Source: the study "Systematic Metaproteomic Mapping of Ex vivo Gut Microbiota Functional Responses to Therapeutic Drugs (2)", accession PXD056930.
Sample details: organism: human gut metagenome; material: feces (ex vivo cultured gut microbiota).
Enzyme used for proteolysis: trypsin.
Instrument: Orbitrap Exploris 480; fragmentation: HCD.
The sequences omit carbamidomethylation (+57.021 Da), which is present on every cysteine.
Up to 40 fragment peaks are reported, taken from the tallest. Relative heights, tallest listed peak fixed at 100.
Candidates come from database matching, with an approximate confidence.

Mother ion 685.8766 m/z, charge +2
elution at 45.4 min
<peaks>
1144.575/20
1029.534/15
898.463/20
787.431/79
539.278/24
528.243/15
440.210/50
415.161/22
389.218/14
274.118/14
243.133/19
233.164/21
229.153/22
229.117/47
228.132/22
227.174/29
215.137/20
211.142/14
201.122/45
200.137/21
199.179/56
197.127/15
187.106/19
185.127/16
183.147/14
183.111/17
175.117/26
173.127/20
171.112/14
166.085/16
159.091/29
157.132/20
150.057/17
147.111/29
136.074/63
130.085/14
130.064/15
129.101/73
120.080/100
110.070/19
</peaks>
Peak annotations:
129.101,y1-H2O
130.085,y1-NH3
147.111,y1
201.122,a2
229.117,b2
787.431,y7
898.463,y8-NH3
1029.534,y9
What it could be:
1. IDLNQPMADILK, 90%
Theoretical neutral mass: 1369.7275 Da
Mass error: +8.1 ppm
Explained intensity: 29%
Bonds covered: 4 of 11
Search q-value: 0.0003
Precursor neutral mass: 1369.739 Da